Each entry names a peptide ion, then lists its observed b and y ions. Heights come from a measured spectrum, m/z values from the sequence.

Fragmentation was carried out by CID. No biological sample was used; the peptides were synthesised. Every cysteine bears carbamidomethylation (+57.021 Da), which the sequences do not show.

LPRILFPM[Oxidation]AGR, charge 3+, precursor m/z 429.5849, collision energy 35
(232.140,20) y2
(274.136,999) y5 2+
(297.210,50) b5 2+
(303.178,80) y3
(347.671,140) y6 2+
(370.745,390) b6 2+
(419.271,30) b7 2+
(450.213,70) y4
(480.329,40) b4
(492.789,30) b8 2+
(528.307,20) b9 2+
(538.805,30) y9 2+
(547.266,559) y5
(587.332,70) y10 2+
(593.413,130) b5
(694.334,50) y6
(740.482,410) b6

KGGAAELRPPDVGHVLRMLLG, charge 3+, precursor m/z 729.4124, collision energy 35
(314.182,10) b4
(385.219,10) b5
(392.227,20) b8 2+
(469.784,20) y8 2+
(498.295,20) y9 2+
(514.262,40) b6
(546.793,160) b11 2+
(547.829,60) y10 2+
(589.349,20) y5
(596.328,30) b12 2+
(605.342,30) y11 2+
(624.838,30) b13 2+
(627.346,40) b7
(653.869,10) y12 2+
(693.368,100) b14 2+
(702.433,190) y6
(742.902,20) b15 2+
(780.446,60) y14 2+
(783.447,30) b8
(799.444,20) b16 2+
(801.502,70) y7
(836.988,300) y15 2+
(877.495,20) b17 2+
(880.500,10) b9
(901.509,120) y16 2+
(937.027,210) y17 2+
(938.560,50) y8
(943.015,20) b18 2+
(972.546,70) y18 2+
(977.553,20) b10
(995.582,30) y9
(999.557,90) b19 2+
(1001.057,140) y19 2+
(1029.568,999) y20 2+
(1092.580,40) b11
(1094.650,160) y10
(1403.783,20) y13

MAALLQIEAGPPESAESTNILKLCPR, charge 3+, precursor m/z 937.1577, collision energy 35
(387.206,20) b4
(432.202,20) y3
(500.290,30) b5
(545.286,30) y4
(628.349,60) b6
(673.381,40) y5
(701.380,10) y12 2+
(741.433,90) b7
(744.896,20) y13 2+
(786.465,30) y6
(857.943,40) y15 2+
(870.475,80) b8
(899.549,10) y7
(906.470,999) y16 2+
(970.499,340) y18 2+
(998.534,190) b10
(1035.020,559) y19 2+
(1091.562,340) y20 2+
(1155.592,280) y21 2+
(1201.672,30) y10
(1212.134,170) y22 2+
(1268.676,30) y23 2+
(1330.715,20) y11
(1401.752,10) y12

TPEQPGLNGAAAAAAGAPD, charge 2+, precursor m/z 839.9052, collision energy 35
(302.135,32) y3
(359.156,48) y4
(430.193,81) y5
(456.209,81) b4
(501.230,64) y6
(572.267,48) y7
(610.283,145) b6
(643.305,64) y8
(714.342,48) y9
(723.367,81) b7
(785.379,16) y10
(956.443,32) y12
(965.469,64) b10
(1036.506,81) b11
(1069.527,16) y13
(1107.543,97) b12
(1178.580,129) b13
(1223.601,129) y15
(1249.617,145) b14
(1320.654,161) b15
(1351.660,32) y16
(1377.676,64) b16
(1448.713,999) b17

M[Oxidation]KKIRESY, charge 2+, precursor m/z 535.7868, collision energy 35
(182.081,83) y1
(259.162,42) b4 2+
(276.138,291) b2
(277.632,42) y4 2+
(398.156,125) y3
(401.734,166) b6 2+
(404.233,125) b3
(445.250,458) b7 2+
(462.269,83) y7 2+
(517.317,250) b4
(554.257,333) y4
(667.341,749) y5
(673.418,42) b5
(795.436,999) y6

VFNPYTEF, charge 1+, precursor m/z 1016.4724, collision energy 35
(361.187,20) b3
(396.177,30) y3
(458.240,30) b4
(559.240,20) y4
(621.303,80) b5
(656.293,999) y5
(722.351,220) b6
(770.336,310) y6
(851.393,749) b7

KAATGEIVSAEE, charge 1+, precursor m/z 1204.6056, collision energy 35
(429.246,20) b5
(534.241,20) y5
(558.288,130) b6
(671.372,280) b7
(770.441,699) b8
(857.473,310) b9
(928.510,739) b10
(934.436,30) y9
(1005.474,50) y10
(1057.552,999) b11
(1076.511,40) y11

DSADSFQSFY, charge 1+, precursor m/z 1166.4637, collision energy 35
(389.130,10) b4
(476.162,20) b5
(544.240,110) y4
(623.231,90) b6
(691.309,50) y5
(751.289,210) b7
(778.341,30) y6
(838.321,270) b8
(893.368,20) y7
(964.405,30) y8
(985.390,999) b9

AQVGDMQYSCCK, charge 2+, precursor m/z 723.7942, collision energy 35
(299.171,120) b3
(307.143,60) y2
(356.193,20) b4
(467.174,180) y3
(471.220,70) b5
(546.201,10) y8 2+
(554.206,480) y4
(574.712,20) y9 2+
(602.260,90) b6
(624.246,999) y10 2+
(688.276,70) y11 2+
(717.269,320) y5
(730.319,20) b7
(845.328,300) y6
(893.382,240) b8
(976.369,310) y7
(980.414,100) b9
(1091.396,180) y8
(1140.445,50) b10
(1148.417,989) y9
(1247.485,739) y10
(1300.475,50) b11

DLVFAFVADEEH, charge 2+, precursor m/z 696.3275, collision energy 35
(229.118,150) b2
(285.119,40) y2
(328.187,300) b3
(414.162,100) y3
(459.204,20) y8 2+
(475.255,160) b4
(529.189,919) y4
(532.738,100) y9 2+
(546.292,529) b5
(582.272,240) y10 2+
(600.226,909) y5
(638.814,30) y11 2+
(792.429,619) b7
(846.363,959) y7
(863.466,709) b8
(917.400,529) y8
(978.493,110) b9
(1064.468,999) y9
(1107.536,60) b10
(1163.537,120) y10
(1236.578,100) b11